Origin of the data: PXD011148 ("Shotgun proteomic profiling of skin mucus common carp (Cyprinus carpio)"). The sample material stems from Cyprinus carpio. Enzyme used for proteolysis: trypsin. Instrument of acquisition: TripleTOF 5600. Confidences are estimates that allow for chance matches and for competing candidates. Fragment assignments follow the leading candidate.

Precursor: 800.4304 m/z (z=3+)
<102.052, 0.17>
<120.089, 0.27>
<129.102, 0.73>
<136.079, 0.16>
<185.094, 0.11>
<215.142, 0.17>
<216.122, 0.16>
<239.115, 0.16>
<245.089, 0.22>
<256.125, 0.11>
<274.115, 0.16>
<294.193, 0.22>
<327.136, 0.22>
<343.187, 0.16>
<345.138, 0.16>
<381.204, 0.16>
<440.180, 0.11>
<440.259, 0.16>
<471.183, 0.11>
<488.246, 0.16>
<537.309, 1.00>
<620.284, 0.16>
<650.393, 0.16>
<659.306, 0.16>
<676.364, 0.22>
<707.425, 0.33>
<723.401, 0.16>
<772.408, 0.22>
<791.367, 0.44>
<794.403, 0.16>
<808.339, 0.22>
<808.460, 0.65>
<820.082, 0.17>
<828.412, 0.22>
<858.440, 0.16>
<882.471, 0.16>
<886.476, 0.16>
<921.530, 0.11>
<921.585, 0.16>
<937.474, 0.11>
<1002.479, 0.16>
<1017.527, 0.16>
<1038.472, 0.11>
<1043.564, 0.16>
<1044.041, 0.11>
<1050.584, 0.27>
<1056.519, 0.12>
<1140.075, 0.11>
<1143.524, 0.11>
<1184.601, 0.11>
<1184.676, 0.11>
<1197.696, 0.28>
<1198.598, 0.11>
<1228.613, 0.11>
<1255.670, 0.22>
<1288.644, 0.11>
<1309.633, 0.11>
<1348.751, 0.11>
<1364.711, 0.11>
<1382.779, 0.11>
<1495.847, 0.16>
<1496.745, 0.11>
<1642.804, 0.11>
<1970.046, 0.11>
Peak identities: y4 = 440.259; y5 +P = 537.309; y6 +I = 650.393; y8 +TG = 808.460; y10 +EL = 1050.584; y13 +GKF = 1382.779; y14 +L = 1495.847; b3-CH4SO = 256.125; b11-H2O = 1184.601
Best candidate: AM[Oxidation]TKDNNLLGKFELTGIPPAPR 90%
Monoisotopic mass: 2398.2679 Da
Precursor mass error: +0.6 ppm
Observed mass: 2398.269 Da
Order not shown by the fragments: A1-L8, G10-F12, E13-L14, T15-G16, P19-R22